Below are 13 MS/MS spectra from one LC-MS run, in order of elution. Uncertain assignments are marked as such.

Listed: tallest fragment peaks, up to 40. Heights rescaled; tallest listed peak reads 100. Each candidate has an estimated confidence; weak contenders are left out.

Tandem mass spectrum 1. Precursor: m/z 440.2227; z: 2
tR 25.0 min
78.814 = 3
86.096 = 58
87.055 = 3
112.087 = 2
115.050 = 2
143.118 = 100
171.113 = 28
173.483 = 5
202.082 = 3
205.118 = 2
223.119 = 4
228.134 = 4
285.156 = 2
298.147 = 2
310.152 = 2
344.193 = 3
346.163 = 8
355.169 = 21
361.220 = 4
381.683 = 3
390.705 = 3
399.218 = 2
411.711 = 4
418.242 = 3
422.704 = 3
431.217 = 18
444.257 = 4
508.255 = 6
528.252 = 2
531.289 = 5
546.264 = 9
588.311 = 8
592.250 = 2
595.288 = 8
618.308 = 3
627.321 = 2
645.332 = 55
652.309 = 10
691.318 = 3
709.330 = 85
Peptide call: GLGGSM[+15.9949]RSV - almost certain, 99%
Formula: C34H62N12O13S
Labelled peaks:
78.814 = 3 ?
86.096 = 58 imm(L/I)
87.055 = 3 internal GG-CO
112.087 = 2 imm(R-NH3)
115.050 = 2 internal GG
143.118 = 100 a2
171.113 = 28 b2
173.483 = 5 ?
202.082 = 3 internal GGS
205.118 = 2 y2
223.119 = 4 ?
228.134 = 4 b3
285.156 = 2 b4
298.147 = 2 y5++
310.152 = 2 ?
344.193 = 3 y3-NH3
346.163 = 8 y7-H2O++
355.169 = 21 y7++
361.220 = 4 y3
381.683 = 3 b8++
390.705 = 3 ?
399.218 = 2 ?
411.711 = 4 y8++
418.242 = 3 ?
422.704 = 3 ?
431.217 = 18 precursor-H2O++
444.257 = 4 y4-CH4SO
508.255 = 6 y4
528.252 = 2 ?
531.289 = 5 y5-CH4SO
546.264 = 9 ?
588.311 = 8 y6-CH4SO
592.250 = 2 ?
595.288 = 8 y5
618.308 = 3 ?
627.321 = 2 ?
645.332 = 55 y7-CH4SO
652.309 = 10 y6
691.318 = 3 y7-H2O
709.330 = 85 y7

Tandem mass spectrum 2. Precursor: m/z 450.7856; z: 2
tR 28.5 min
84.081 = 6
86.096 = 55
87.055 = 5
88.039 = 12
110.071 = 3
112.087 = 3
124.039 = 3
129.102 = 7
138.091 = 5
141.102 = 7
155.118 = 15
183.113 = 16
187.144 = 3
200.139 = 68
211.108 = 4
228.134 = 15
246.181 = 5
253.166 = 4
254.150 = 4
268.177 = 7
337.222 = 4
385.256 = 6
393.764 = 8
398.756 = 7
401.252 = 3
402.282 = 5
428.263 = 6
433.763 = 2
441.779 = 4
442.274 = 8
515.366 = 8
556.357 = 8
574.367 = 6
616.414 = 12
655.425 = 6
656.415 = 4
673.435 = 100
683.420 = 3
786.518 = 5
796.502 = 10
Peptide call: NLGTIRKV - almost certain, 99%
Formula: C39H73N13O11
Labelled peaks:
84.081 = 6 imm(K-NH3)
86.096 = 55 imm(L/I)
87.055 = 5 a1
88.039 = 12 ?
110.071 = 3 ?
112.087 = 3 imm(R-NH3)
124.039 = 3 ?
129.102 = 7 ?
138.091 = 5 ?
141.102 = 7 ?
155.118 = 15 ?
183.113 = 16 ?
187.144 = 3 ?
200.139 = 68 a2
211.108 = 4 b2-NH3
228.134 = 15 b2
246.181 = 5 y2
253.166 = 4 ?
254.150 = 4 ?
268.177 = 7 ?
337.222 = 4 y6++
385.256 = 6 y3-NH3
393.764 = 8 y7++
398.756 = 7 ?
401.252 = 3 ?
402.282 = 5 y3
428.263 = 6 internal GTIR
433.763 = 2 ?
441.779 = 4 precursor-H2O++
442.274 = 8 precursor-NH3++
515.366 = 8 y4
556.357 = 8 ?
574.367 = 6 ?
616.414 = 12 y5
655.425 = 6 y6-H2O
656.415 = 4 y6-NH3
673.435 = 100 y6
683.420 = 3 ?
786.518 = 5 y7
796.502 = 10 ?

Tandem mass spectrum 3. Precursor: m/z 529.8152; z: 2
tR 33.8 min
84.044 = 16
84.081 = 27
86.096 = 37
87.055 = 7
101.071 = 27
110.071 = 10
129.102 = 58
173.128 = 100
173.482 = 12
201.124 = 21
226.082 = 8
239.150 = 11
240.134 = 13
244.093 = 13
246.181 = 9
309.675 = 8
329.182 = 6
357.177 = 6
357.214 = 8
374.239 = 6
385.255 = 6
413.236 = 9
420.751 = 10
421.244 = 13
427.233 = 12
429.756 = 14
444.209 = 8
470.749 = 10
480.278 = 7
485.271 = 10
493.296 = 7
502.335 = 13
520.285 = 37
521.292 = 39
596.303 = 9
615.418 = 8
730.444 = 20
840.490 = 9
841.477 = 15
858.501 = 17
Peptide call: SLQDIKQKV - almost certain, 99%
Formula: C46H83N13O15
Labelled peaks:
84.044 = 16 imm(Q-NH3)
84.081 = 27 imm(K-NH3)
86.096 = 37 imm(L/I)
87.055 = 7 ?
101.071 = 27 imm(Q)
110.071 = 10 ?
129.102 = 58 ?
173.128 = 100 a2
173.482 = 12 ?
201.124 = 21 b2
226.082 = 8 ?
239.150 = 11 ?
240.134 = 13 ?
244.093 = 13 internal QD
246.181 = 9 y2
309.675 = 8 ?
329.182 = 6 b3
357.177 = 6 internal LQD
357.214 = 8 y3-NH3
374.239 = 6 y3
385.255 = 6 internal KQK
413.236 = 9 ?
420.751 = 10 y7-H2O++
421.244 = 13 y7-NH3++
427.233 = 12 ?
429.756 = 14 y7++
444.209 = 8 b4
470.749 = 10 ?
480.278 = 7 ?
485.271 = 10 internal QDIK
493.296 = 7 ?
502.335 = 13 y4
520.285 = 37 ?
521.292 = 39 ?
596.303 = 9 ?
615.418 = 8 y5
730.444 = 20 y6
840.490 = 9 y7-H2O
841.477 = 15 y7-NH3
858.501 = 17 y7

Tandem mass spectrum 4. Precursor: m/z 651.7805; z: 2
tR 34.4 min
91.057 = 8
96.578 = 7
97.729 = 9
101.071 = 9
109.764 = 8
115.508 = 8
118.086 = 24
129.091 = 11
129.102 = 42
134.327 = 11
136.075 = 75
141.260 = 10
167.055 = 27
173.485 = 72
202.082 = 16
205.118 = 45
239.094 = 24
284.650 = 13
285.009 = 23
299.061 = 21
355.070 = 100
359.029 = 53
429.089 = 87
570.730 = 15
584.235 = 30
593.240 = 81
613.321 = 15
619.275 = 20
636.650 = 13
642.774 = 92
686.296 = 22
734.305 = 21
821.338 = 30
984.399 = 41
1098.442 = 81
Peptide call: KIM[+15.9949]DDDSYNSV - almost certain, 99%
Formula: C53H83N13O23S
Labelled peaks:
91.057 = 8 ?
96.578 = 7 ?
97.729 = 9 ?
101.071 = 9 ?
109.764 = 8 ?
115.508 = 8 ?
118.086 = 24 y1
129.091 = 11 ?
129.102 = 42 ?
134.327 = 11 ?
136.075 = 75 imm(Y)
141.260 = 10 ?
167.055 = 27 ?
173.485 = 72 ?
202.082 = 16 internal NS
205.118 = 45 y2
239.094 = 24 ?
284.650 = 13 ?
285.009 = 23 ?
299.061 = 21 ?
355.070 = 100 ?
359.029 = 53 ?
429.089 = 87 ?
570.730 = 15 ?
584.235 = 30 b10-H2O++
593.240 = 81 b10++
613.321 = 15 ?
619.275 = 20 b5
636.650 = 13 ?
642.774 = 92 precursor-H2O++
686.296 = 22 ?
734.305 = 21 b6
821.338 = 30 b7
984.399 = 41 b8
1098.442 = 81 b9

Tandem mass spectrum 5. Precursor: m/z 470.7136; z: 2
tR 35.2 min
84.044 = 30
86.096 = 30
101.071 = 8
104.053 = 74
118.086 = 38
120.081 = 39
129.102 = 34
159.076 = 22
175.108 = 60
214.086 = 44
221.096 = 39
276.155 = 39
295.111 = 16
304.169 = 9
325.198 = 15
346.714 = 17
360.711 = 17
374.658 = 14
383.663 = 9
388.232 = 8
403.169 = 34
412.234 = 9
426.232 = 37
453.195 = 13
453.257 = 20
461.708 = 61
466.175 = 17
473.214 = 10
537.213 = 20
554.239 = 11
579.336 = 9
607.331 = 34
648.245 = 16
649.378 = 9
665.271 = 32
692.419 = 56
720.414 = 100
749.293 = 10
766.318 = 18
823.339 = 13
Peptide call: FM[+15.9949]GNAQTGV - almost certain, 99%
Formula: C39H61N11O14S
Labelled peaks:
84.044 = 30 imm(Q-NH3)
86.096 = 30 ?
101.071 = 8 imm(Q)
104.053 = 74 imm(M)
118.086 = 38 y1
120.081 = 39 imm(F)
129.102 = 34 ?
159.076 = 22 internal TG
175.108 = 60 y2
214.086 = 44 ?
221.096 = 39 ?
276.155 = 39 y3
295.111 = 16 b2
304.169 = 9 ?
325.198 = 15 ?
346.714 = 17 ?
360.711 = 17 ?
374.658 = 14 ?
383.663 = 9 ?
388.232 = 8 ?
403.169 = 34 ?
412.234 = 9 ?
426.232 = 37 ?
453.195 = 13 ?
453.257 = 20 ?
461.708 = 61 precursor-H2O++
466.175 = 17 b4
473.214 = 10 b5-CH4SO
537.213 = 20 b5
554.239 = 11 ?
579.336 = 9 ?
607.331 = 34 ?
648.245 = 16 b6-NH3
649.378 = 9 ?
665.271 = 32 b6
692.419 = 56 ?
720.414 = 100 ?
749.293 = 10 b7-NH3
766.318 = 18 b7
823.339 = 13 b8

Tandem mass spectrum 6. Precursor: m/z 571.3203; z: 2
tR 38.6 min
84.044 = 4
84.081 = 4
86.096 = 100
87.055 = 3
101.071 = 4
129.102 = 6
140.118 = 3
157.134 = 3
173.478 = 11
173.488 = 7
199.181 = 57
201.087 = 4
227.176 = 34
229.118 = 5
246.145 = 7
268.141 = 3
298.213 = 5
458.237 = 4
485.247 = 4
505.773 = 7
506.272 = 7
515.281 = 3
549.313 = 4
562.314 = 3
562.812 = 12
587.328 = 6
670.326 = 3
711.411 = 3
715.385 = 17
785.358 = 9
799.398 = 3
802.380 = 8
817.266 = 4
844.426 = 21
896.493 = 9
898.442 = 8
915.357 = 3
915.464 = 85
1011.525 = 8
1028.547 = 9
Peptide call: LLAEQRGQNL - almost certain, 99%
Formula: C48H84N16O16
Labelled peaks:
84.044 = 4 imm(E-H2O)
84.081 = 4 ?
86.096 = 100 imm(L/I)
87.055 = 3 imm(N)
101.071 = 4 imm(Q)
129.102 = 6 ?
140.118 = 3 ?
157.134 = 3 ?
173.478 = 11 ?
173.488 = 7 ?
199.181 = 57 a2
201.087 = 4 internal AE
227.176 = 34 b2
229.118 = 5 y2-NH3
246.145 = 7 y2
268.141 = 3 ?
298.213 = 5 b3
458.237 = 4 y8++
485.247 = 4 internal AEQR
505.773 = 7 b9++
506.272 = 7 b9++ 13C
515.281 = 3 ?
549.313 = 4 ?
562.314 = 3 precursor-H2O++
562.812 = 12 precursor-NH3++
587.328 = 6 y5
670.326 = 3 ?
711.411 = 3 b6
715.385 = 17 y6
785.358 = 9 ?
799.398 = 3 ?
802.380 = 8 ?
817.266 = 4 ?
844.426 = 21 y7
896.493 = 9 b8
898.442 = 8 y8-NH3
915.357 = 3 ?
915.464 = 85 y8
1011.525 = 8 y9-NH3
1028.547 = 9 y9

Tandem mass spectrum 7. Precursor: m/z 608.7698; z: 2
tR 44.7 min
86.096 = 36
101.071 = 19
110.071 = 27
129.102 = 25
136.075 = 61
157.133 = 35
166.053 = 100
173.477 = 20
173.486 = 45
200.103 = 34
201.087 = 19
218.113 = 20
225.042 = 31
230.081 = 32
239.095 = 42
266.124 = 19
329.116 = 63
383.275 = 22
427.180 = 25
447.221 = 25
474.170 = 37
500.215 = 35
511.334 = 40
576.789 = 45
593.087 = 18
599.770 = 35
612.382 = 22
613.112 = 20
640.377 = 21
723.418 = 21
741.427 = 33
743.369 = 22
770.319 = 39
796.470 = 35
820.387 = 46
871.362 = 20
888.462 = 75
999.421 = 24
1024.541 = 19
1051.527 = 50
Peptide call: YM[+15.9949]YPAGATGAQA - highly likely, 90%
Formula: C53H77N13O18S
Labelled peaks:
86.096 = 36 ?
101.071 = 19 imm(Q)
110.071 = 27 ?
129.102 = 25 ?
136.075 = 61 imm(Y)
157.133 = 35 ?
166.053 = 100 ?
173.477 = 20 ?
173.486 = 45 ?
200.103 = 34 y2-H2O
201.087 = 19 y2-NH3
218.113 = 20 y2
225.042 = 31 ?
230.081 = 32 ?
239.095 = 42 ?
266.124 = 19 ?
329.116 = 63 ?
383.275 = 22 ?
427.180 = 25 ?
447.221 = 25 y5
474.170 = 37 b3
500.215 = 35 ?
511.334 = 40 ?
576.789 = 45 ?
593.087 = 18 ?
599.770 = 35 precursor-H2O++
612.382 = 22 ?
613.112 = 20 ?
640.377 = 21 ?
723.418 = 21 ?
741.427 = 33 ?
743.369 = 22 y9
770.319 = 39 b7
796.470 = 35 ?
820.387 = 46 ?
871.362 = 20 b8
888.462 = 75 ?
999.421 = 24 b10
1024.541 = 19 ?
1051.527 = 50 ?

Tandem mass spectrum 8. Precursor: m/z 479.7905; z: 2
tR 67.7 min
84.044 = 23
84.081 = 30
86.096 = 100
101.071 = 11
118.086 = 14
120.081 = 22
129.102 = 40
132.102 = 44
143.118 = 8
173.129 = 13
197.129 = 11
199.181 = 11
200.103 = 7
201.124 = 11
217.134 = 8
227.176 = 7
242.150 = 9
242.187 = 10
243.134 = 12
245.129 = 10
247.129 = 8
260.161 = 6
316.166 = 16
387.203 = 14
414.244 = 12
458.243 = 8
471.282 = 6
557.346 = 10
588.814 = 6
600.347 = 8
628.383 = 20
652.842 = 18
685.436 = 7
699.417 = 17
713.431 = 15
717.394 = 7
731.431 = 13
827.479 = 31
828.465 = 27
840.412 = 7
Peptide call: KLPFAAAQI - almost certain, 99%
Formula: C46H75N11O11
Labelled peaks:
84.044 = 23 imm(Q-NH3)
84.081 = 30 imm(K-NH3)
86.096 = 100 imm(L/I)
101.071 = 11 imm(Q)
118.086 = 14 ?
120.081 = 22 imm(F)
129.102 = 40 ?
132.102 = 44 y1
143.118 = 8 ?
173.129 = 13 ?
197.129 = 11 ?
199.181 = 11 ?
200.103 = 7 internal AQ
201.124 = 11 ?
217.134 = 8 internal PF-CO
227.176 = 7 ?
242.150 = 9 y2-H2O
242.187 = 10 b2
243.134 = 12 y2-NH3
245.129 = 10 internal PF
247.129 = 8 ?
260.161 = 6 y2
316.166 = 16 internal PFA
387.203 = 14 internal PFAA
414.244 = 12 b8++
458.243 = 8 internal PFAAA
471.282 = 6 precursor-NH3++
557.346 = 10 b5
588.814 = 6 ?
600.347 = 8 ?
628.383 = 20 b6
652.842 = 18 ?
685.436 = 7 ?
699.417 = 17 b7
713.431 = 15 ?
717.394 = 7 y7
731.431 = 13 ?
827.479 = 31 b8
828.465 = 27 ?
840.412 = 7 ?

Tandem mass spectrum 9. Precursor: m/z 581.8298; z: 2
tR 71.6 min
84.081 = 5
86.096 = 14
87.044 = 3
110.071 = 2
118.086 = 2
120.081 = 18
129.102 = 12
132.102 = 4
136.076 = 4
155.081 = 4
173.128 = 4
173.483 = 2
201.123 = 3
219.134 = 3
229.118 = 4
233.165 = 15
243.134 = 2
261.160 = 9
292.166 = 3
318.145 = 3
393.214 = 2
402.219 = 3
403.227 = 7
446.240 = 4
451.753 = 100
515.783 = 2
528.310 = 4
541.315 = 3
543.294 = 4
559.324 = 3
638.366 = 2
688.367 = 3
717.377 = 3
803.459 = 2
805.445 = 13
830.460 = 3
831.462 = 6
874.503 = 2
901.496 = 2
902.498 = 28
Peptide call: FLPPGYKIEV - highly likely, 90%
Formula: C58H87N11O14
Labelled peaks:
84.081 = 5 imm(K-NH3)
86.096 = 14 imm(L/I)
87.044 = 3 ?
110.071 = 2 ?
118.086 = 2 y1
120.081 = 18 imm(F)
129.102 = 12 ?
132.102 = 4 ?
136.076 = 4 imm(Y)
155.081 = 4 internal PG
173.128 = 4 ?
173.483 = 2 ?
201.123 = 3 ?
219.134 = 3 ?
229.118 = 4 y2-H2O
233.165 = 15 a2
243.134 = 2 internal IE
261.160 = 9 b2
292.166 = 3 internal YK
318.145 = 3 internal PGY
393.214 = 2 ?
402.219 = 3 ?
403.227 = 7 y7++
446.240 = 4 internal PGYK
451.753 = 100 y8++
515.783 = 2 ?
528.310 = 4 ?
541.315 = 3 ?
543.294 = 4 internal PPGYK
559.324 = 3 internal PGYKI
638.366 = 2 ?
688.367 = 3 internal PGYKIE
717.377 = 3 ?
803.459 = 2 ?
805.445 = 13 y7
830.460 = 3 ?
831.462 = 6 ?
874.503 = 2 ?
901.496 = 2 ?
902.498 = 28 y8

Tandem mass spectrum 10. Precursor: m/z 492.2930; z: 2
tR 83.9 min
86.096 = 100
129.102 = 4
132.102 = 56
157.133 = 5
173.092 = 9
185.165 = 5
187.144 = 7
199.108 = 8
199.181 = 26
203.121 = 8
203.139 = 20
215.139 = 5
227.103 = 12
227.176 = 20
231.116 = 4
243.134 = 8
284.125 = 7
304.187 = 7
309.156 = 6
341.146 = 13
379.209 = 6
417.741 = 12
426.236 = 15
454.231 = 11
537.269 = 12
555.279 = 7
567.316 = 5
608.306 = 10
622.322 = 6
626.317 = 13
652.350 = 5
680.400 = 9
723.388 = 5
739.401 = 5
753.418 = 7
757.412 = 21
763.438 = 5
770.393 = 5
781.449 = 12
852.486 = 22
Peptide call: LLPEGGITAI - almost certain, 98%
Formula: C45H78N10O14
Labelled peaks:
86.096 = 100 imm(L/I)
129.102 = 4 ?
132.102 = 56 y1
157.133 = 5 ?
173.092 = 9 internal TA
185.165 = 5 ?
187.144 = 7 internal IT-CO
199.108 = 8 internal PE-CO
199.181 = 26 a2
203.121 = 8 ?
203.139 = 20 y2
215.139 = 5 internal IT
227.103 = 12 internal PE
227.176 = 20 b2
231.116 = 4 ?
243.134 = 8 ?
284.125 = 7 internal PEG
304.187 = 7 y3
309.156 = 6 ?
341.146 = 13 internal PEGG
379.209 = 6 ?
417.741 = 12 ?
426.236 = 15 ?
454.231 = 11 internal PEGGI
537.269 = 12 ?
555.279 = 7 internal PEGGIT
567.316 = 5 b6
608.306 = 10 ?
622.322 = 6 ?
626.317 = 13 ?
652.350 = 5 ?
680.400 = 9 b7
723.388 = 5 ?
739.401 = 5 y8-H2O
753.418 = 7 ?
757.412 = 21 y8
763.438 = 5 b8-H2O
770.393 = 5 ?
781.449 = 12 b8
852.486 = 22 b9

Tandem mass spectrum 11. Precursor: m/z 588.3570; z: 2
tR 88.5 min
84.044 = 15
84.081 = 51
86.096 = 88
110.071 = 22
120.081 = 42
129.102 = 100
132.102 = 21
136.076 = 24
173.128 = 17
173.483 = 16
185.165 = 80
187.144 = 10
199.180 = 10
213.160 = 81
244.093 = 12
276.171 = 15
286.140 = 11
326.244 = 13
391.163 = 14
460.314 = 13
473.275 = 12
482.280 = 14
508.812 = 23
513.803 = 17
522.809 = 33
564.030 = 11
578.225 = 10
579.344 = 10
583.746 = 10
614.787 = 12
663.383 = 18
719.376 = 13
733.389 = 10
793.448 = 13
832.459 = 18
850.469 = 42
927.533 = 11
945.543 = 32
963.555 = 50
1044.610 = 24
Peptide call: VLIGDAFKTVL - almost certain, 99%
Formula: C56H94N12O15
Labelled peaks:
84.044 = 15 ?
84.081 = 51 imm(K-NH3)
86.096 = 88 imm(L/I)
110.071 = 22 ?
120.081 = 42 imm(F)
129.102 = 100 ?
132.102 = 21 y1
136.076 = 24 ?
173.128 = 17 ?
173.483 = 16 ?
185.165 = 80 a2
187.144 = 10 ?
199.180 = 10 ?
213.160 = 81 b2
244.093 = 12 internal GDA
276.171 = 15 internal FK
286.140 = 11 internal IGD
326.244 = 13 b3
391.163 = 14 internal GDAF
460.314 = 13 y4
473.275 = 12 b9++
482.280 = 14 y9++
508.812 = 23 ?
513.803 = 17 b10-H2O++
522.809 = 33 b10++
564.030 = 11 ?
578.225 = 10 ?
579.344 = 10 ?
583.746 = 10 ?
614.787 = 12 ?
663.383 = 18 ?
719.376 = 13 ?
733.389 = 10 ?
793.448 = 13 y7
832.459 = 18 y8-H2O
850.469 = 42 y8
927.533 = 11 b9-H2O
945.543 = 32 b9
963.555 = 50 y9
1044.610 = 24 b10

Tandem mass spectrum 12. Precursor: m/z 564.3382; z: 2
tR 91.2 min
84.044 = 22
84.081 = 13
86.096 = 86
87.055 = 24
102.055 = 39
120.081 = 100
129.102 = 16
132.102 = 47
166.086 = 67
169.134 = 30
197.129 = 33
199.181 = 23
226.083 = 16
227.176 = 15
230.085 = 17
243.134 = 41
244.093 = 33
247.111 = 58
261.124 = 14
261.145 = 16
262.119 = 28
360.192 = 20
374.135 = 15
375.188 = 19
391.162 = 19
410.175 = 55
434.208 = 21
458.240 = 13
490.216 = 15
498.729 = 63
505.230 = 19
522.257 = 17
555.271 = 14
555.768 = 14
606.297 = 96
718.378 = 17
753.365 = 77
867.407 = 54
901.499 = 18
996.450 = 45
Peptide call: LLIDDIKNAL - about even, 45%
Labelled peaks:
84.044 = 22 ?
84.081 = 13 imm(K-NH3)
86.096 = 86 imm(L/I)
87.055 = 24 imm(N)
102.055 = 39 ?
120.081 = 100 ?
129.102 = 16 ?
132.102 = 47 y1
166.086 = 67 ?
169.134 = 30 ?
197.129 = 33 ?
199.181 = 23 a2
226.083 = 16 ?
227.176 = 15 b2
230.085 = 17 ?
243.134 = 41 ?
244.093 = 33 ?
247.111 = 58 ?
261.124 = 14 ?
261.145 = 16 ?
262.119 = 28 ?
360.192 = 20 ?
374.135 = 15 ?
375.188 = 19 ?
391.162 = 19 ?
410.175 = 55 ?
434.208 = 21 ?
458.240 = 13 ?
490.216 = 15 ?
498.729 = 63 ?
505.230 = 19 ?
522.257 = 17 ?
555.271 = 14 ?
555.768 = 14 ?
606.297 = 96 ?
718.378 = 17 ?
753.365 = 77 ?
867.407 = 54 ?
901.499 = 18 y8
996.450 = 45 ?
Probably co-isolated: VM[+15.9949]YPVFNEL (2+, m/z 564.28): b2 247.111, y2 261.145, y3 375.188, b3 410.175, y4 522.257, b5 606.297, y6 718.378, b6 753.365, b7 867.407, b8 996.450

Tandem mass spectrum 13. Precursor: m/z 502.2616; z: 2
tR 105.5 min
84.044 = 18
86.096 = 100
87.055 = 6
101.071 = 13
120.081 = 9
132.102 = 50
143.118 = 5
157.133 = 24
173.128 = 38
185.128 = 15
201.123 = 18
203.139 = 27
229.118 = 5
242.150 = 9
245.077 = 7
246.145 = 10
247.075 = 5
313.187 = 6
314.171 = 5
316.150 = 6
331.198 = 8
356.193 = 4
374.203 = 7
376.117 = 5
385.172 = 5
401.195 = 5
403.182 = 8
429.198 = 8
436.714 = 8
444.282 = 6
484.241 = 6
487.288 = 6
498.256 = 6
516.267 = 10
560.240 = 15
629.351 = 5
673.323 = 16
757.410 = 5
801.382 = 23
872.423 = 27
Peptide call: ALEDMLQAL - almost certain, 99%
Formula: C43H74N10O15S
Labelled peaks:
84.044 = 18 imm(E-H2O)
86.096 = 100 imm(L/I)
87.055 = 6 ?
101.071 = 13 imm(Q)
120.081 = 9 ?
132.102 = 50 y1
143.118 = 5 ?
157.133 = 24 a2
173.128 = 38 ?
185.128 = 15 b2
201.123 = 18 ?
203.139 = 27 y2
229.118 = 5 ?
242.150 = 9 internal LQ
245.077 = 7 internal ED
246.145 = 10 ?
247.075 = 5 internal DM
313.187 = 6 y3-H2O
314.171 = 5 b3
316.150 = 6 ?
331.198 = 8 y3
356.193 = 4 ?
374.203 = 7 ?
376.117 = 5 internal EDM
385.172 = 5 ?
401.195 = 5 ?
403.182 = 8 ?
429.198 = 8 b4
436.714 = 8 ?
444.282 = 6 y4
484.241 = 6 ?
487.288 = 6 ?
498.256 = 6 ?
516.267 = 10 ?
560.240 = 15 b5
629.351 = 5 ?
673.323 = 16 b6
757.410 = 5 ?
801.382 = 23 b7
872.423 = 27 b8

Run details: Source organism: Homo sapiens. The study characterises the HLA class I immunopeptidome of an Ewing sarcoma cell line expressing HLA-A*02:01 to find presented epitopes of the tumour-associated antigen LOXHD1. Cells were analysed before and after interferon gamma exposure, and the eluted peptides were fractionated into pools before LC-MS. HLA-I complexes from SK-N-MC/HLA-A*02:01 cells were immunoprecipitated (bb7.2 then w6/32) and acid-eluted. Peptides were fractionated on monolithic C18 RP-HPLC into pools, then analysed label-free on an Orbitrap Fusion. Recorded for this sample: run type: fraction series; strain: SK-N-MC expressing HLA-A*02:01; material: cells; health: Ewing sarcoma; treatment: interferon gamma; dose: 100 IU/mL; time: 24 h; extract: HLA class I peptides (bb7.2 immunoprecipitation); fraction: 3. The peptides were analyzed without enzymatic digestion. Spectra from Orbitrap Fusion, fragmentation method HCD.